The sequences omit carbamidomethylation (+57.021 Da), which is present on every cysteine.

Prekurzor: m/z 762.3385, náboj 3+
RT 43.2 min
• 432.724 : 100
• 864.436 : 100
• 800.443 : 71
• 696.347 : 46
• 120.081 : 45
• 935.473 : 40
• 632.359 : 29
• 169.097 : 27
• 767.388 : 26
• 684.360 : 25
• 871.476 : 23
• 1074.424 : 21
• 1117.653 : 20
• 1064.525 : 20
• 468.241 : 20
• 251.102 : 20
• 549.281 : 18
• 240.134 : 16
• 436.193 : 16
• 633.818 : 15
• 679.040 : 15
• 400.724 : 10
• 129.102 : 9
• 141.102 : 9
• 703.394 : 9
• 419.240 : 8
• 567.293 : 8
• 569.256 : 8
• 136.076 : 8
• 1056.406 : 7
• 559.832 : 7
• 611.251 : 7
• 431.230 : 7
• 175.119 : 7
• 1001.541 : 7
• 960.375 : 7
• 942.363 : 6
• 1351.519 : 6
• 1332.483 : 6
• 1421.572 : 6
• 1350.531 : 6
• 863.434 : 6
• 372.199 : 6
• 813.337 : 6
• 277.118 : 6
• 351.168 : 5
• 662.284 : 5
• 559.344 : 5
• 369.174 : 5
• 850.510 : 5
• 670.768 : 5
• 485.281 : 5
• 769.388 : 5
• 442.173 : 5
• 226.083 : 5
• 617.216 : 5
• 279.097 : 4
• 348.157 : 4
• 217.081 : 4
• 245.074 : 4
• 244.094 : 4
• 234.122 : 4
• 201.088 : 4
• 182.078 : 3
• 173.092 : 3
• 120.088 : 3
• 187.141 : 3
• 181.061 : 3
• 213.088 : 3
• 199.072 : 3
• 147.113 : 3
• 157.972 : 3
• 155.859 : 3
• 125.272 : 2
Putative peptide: EKEAEDEENFEAPAFLNM[Oxidation]R (secure)
Explained intensity: 72% | Bonds covered: 10 of 18 | Source protein: Cell division cycle-associated protein 2 (CDCA2, Q69YH5) | Taxon: Homo sapiens
Assigned peaks:
120.081 Imm-F
141.102 AP-CO internal
169.097 AP internal
173.092 EA-CO internal
175.119 y1
201.088 EA internal
217.081 ED-CO internal
226.083 EN-H2O internal
240.134 b2-H2O
244.094 EN internal
245.074 ED internal
277.118 FE internal
348.157 FEA internal
369.174 b3-H2O
372.199 y3-CH4SO
400.724 y7-CH4SO^2
432.724 y7^2
436.193 y3
468.241 y8^2
485.281 y4-CH4SO
549.281 y4
569.256 b5-H2O
611.251 b10^2
696.347 y5
767.388 y6
800.443 y7-CH4SO
813.337 b7-H2O
864.436 y7
871.476 y8-CH4SO
935.473 y8
942.363 b8-H2O
960.375 b8
1056.406 b9-H2O
1064.525 y9
1074.424 b9
1350.531 b11
1421.572 b12

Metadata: organism=Homo sapiens. Cleavage enzyme: trypsin. Dissociation method: HCD.